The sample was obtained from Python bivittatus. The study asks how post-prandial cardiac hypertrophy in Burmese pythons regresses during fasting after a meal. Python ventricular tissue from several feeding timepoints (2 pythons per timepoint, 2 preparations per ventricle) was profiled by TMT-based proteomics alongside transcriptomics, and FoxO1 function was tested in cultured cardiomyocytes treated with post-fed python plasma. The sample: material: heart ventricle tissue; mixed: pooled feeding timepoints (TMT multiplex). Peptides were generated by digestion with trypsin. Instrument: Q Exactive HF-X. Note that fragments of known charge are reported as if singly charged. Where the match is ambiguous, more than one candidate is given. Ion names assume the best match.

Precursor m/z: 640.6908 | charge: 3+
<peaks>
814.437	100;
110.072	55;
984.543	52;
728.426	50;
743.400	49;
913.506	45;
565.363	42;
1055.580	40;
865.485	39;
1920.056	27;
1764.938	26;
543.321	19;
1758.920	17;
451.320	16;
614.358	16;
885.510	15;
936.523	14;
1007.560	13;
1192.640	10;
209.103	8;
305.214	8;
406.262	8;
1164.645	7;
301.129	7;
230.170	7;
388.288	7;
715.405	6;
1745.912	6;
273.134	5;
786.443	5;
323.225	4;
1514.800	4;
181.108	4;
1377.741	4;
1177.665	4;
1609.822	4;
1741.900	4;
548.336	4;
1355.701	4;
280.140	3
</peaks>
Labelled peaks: {"451.320": "y1 +K(tmtpro)", "565.363": "y2 +N", "728.426": "y3 +Y", "865.485": "y4 +H", "936.523": "y5 +A", "1007.560": "y6 +A", "1177.665": "y8 +AV", "1377.741": "y10 +AE", "1514.800": "y11 +H", "406.262": "b1 +(tmtpro)-T", "543.321": "b2 +H", "614.358": "b3 +A", "743.400": "b4 +E", "814.437": "b5 +A", "913.506": "b6 +V", "984.543": "b7 +A", "1055.580": "b8 +A", "1192.640": "b9 +H", "1355.701": "b10 +Y", "548.336": "y2-NH3", "715.405": "a4", "786.443": "a5", "885.510": "a6", "1164.645": "a9", "1920.056": "precursor", "181.108": "internal HA-CO", "209.103": "internal HA", "273.134": "internal HY-CO", "280.140": "internal AAH", "301.129": "internal HY", "110.072": "imm H", "305.214": "intact tag"}
Potential peptides:
#1 (tmtpro)-THAEAVAAHYNK(tmtpro) (confidence 99%)
Mods: a TMTpro tag on the N-terminus and a TMTpro tag on K12; Elemental formula: C73[13C]14H136N20[15N]4O24; Precursor mass error: -0.2 ppm; Bonds covered: 11 of 11; Organism: Python bivittatus; Observed mass: 1919.051 Da; Stretches of unproven order: none